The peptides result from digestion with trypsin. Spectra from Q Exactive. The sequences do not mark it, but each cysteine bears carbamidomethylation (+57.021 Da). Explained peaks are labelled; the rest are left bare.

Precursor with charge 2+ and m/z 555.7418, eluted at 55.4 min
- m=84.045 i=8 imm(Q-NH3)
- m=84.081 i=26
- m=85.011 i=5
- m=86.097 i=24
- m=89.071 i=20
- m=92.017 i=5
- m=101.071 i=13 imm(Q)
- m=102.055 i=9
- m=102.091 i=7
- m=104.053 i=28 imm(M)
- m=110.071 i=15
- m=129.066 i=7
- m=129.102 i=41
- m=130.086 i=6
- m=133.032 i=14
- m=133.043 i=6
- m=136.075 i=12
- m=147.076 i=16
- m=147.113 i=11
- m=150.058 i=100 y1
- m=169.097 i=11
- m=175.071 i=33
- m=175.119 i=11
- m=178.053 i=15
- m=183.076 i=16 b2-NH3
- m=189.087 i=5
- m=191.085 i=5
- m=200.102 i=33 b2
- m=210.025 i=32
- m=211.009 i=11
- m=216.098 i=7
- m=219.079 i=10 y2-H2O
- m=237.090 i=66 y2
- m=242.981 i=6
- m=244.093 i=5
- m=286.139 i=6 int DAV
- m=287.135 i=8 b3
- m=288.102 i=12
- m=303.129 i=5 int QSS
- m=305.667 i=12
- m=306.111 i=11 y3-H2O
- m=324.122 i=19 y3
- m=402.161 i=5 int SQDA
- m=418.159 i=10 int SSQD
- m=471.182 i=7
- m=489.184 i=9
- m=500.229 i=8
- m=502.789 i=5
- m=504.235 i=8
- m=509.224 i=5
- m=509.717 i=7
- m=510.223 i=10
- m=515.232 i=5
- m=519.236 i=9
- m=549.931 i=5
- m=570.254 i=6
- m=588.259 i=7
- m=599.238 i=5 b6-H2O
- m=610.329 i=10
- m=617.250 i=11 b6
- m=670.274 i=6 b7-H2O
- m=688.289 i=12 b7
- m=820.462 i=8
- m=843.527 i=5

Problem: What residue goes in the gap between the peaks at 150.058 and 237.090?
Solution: The peaks are 87.032 apart, matching serine (S) with residue mass 87.032.

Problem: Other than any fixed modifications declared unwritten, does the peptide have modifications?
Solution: No, none to report.

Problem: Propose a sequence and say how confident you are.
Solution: AQSSQDAVSSM
Confidence in the match: 99%